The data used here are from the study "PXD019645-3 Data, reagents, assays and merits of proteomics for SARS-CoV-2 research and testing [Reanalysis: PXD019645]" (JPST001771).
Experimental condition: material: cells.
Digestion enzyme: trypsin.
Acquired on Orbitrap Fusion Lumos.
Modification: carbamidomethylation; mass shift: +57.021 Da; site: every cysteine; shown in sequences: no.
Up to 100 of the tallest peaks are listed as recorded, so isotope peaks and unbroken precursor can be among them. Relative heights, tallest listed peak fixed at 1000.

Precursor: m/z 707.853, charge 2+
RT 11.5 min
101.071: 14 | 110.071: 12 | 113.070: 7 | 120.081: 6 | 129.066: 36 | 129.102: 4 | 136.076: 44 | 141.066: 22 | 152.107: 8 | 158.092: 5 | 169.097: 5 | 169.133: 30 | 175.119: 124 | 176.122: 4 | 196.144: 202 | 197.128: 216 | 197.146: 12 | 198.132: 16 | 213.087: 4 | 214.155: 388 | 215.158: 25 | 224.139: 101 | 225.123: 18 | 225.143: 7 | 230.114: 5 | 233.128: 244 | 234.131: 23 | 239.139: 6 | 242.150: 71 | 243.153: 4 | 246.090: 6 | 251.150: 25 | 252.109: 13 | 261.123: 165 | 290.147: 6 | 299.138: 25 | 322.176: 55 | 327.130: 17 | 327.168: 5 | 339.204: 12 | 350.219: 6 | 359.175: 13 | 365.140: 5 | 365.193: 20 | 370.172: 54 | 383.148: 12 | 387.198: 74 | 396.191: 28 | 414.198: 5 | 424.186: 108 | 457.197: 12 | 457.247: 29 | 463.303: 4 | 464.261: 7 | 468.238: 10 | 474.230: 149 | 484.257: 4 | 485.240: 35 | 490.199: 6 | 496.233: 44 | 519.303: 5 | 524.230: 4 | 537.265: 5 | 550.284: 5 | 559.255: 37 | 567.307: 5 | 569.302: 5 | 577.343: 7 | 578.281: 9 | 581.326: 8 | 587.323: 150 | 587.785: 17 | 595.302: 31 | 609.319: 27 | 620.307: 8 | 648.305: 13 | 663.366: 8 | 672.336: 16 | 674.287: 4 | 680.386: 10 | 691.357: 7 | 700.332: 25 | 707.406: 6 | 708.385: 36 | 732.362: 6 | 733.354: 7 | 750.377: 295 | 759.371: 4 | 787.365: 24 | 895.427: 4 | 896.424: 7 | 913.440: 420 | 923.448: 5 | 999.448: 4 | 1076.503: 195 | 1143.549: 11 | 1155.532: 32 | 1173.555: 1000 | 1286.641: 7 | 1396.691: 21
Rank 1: QLPYYYLSPDR
Conf.: 99%
Also possible: nothing close
Share of listed intensity explained: 73%
Precursor neutral mass: 1413.691 Da
Residues whose order the peaks leave open: Y6-L7
Peak labels: a1 = 101.071, immonium Y = 136.076, y1-NH3 = 158.092, y1 = 175.119, y1 13C = 176.122, internal-PD = 213.087, a2 = 214.155, a2 13C = 215.158, b2-H2O = 224.139, b2-NH3 = 225.123, b2-H2O 13C = 225.143, internal-PY-CO = 233.128, internal-PY-CO 13C = 234.131, b2 = 242.150, b2 13C = 243.153, internal-PY = 261.123, y2 = 290.147, b3-NH3 = 322.176, b3 = 339.204, y3-NH3 = 370.172, y3 = 387.198, internal-PYY = 424.186, y4 = 474.230, b4-H2O = 484.257, b4-NH3 = 485.240, internal-YYY = 490.199, y5-H2O = 569.302, y9-H2O++ = 578.281, b5-NH3 = 648.305, internal-PYYYL = 700.332, y6-H2O = 732.362, y6-NH3 = 733.354, y6 = 750.377, internal-PYYYLS = 787.365, y7-H2O = 895.427, y7 = 913.440, y8 = 1076.503, y9 = 1173.555, y10 = 1286.641